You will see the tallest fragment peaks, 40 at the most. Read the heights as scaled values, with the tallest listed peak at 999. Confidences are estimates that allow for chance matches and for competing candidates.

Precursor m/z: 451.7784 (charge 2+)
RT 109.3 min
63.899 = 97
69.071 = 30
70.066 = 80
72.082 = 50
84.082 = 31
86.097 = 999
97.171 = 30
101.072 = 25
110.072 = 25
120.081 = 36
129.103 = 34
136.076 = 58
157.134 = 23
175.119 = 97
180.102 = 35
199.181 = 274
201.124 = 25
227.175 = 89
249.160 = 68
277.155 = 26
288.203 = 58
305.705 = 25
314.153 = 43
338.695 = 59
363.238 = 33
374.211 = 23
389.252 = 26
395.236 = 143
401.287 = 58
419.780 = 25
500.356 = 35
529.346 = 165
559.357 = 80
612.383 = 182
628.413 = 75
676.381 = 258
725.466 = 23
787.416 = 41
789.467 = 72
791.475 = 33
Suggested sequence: ILM(+15.99)QLLR (prob. 0.50) / LIM(+15.99)QLLR (prob. 0.50)
Leucine and isoleucine cannot be told apart here.
Observed mass: 901.542 Da
Marked peaks (top candidate):
ion	m/z
y1	175.119
y2	288.203
y3	401.287
y4	529.346
y5	676.381
y5++	338.695
y6	789.467
y6++	395.236
b2	227.175
b3	374.211
y5-CH4SO	612.383
y6-CH4SO	725.466
y6-CH4SO++	363.238
a2	199.181
precursor-CH4SO++	419.780
imm(L/I)	86.097
imm(Q)	101.072

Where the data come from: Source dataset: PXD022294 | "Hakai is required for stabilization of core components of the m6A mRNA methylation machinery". The biological source of the sample is Drosophila melanogaster. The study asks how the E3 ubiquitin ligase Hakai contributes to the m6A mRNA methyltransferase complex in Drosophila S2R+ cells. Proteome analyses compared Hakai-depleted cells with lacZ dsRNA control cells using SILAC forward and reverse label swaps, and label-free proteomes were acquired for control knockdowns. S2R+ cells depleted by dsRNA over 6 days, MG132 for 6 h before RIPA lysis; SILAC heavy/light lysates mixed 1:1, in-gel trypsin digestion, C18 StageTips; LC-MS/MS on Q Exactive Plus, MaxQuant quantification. The proteins had been digested by trypsin. The instrument in this experiment was Q Exactive Plus; ions were fragmented by HCD.